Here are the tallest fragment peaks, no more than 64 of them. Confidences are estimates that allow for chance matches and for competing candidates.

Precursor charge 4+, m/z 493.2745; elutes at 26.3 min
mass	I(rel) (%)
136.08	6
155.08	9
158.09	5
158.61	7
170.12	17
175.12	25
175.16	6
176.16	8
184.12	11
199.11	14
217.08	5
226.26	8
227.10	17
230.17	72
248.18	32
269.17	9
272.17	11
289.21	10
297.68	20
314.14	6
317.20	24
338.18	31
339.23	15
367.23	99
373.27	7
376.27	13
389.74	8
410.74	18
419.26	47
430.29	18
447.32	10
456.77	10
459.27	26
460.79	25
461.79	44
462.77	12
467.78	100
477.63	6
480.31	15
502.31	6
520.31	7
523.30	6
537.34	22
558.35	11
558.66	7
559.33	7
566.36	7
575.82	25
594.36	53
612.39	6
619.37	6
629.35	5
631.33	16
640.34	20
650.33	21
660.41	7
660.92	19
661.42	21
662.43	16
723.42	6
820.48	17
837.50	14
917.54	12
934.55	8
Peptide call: (tmt)-HIGGPESEPPQALRPR
Probability correct: 99%
Alternative assignments: nothing close
Calculated monoisotopic mass: 1969.0696 Da
Bonds covered: 11 of 15
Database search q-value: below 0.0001
Protein match: Chloride channel CLIC-like protein 1 (CLCC1, Q96S66)
Taxon: Homo sapiens
Residues the ladder does not order: S7-E8, P10-Q11, A12-R14
Peak identities: y(1) (175.12) | y(2) (272.17) | y(5) (612.39) | y(7) (837.50) | y(7)^2+ (419.26) | y(8) (934.55) | y(8)^2+ (467.78) | y(10)^2+ (575.82) | y(11)^2+ (640.34) | b(1) (367.23) | b(1)^2+ (184.12) | b(2) (480.31) | b(3) (537.34) | b(3)^2+ (269.17) | b(4) (594.36) | b(4)^2+ (297.68) | y(1)-17 (158.09) | y(6)-17 (723.42) | y(7)-17 (820.48) | y(8)-17 (917.54) | y(8)-17^2+ (459.27) | y(9)-18^2+ (523.30) | y(11)-18^2+ (631.33) | a(1) (339.23) | a(4) (566.36) | internal GP (155.08) | internal PE-28 (199.11) | internal ES (217.08) | internal PE (227.10) | internal PES (314.14) | tag ion (230.17)

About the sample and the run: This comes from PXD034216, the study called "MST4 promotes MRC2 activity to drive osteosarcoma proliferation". Derived from Homo sapiens. Sample conditions: strain: SaOS-2; material: osteosarcoma cells; tmt mix: MST4 overexpression and empty vector control, three replicates each. Enzymatic digestion was performed using trypsin. Run on Orbitrap Fusion, fragmented with HCD.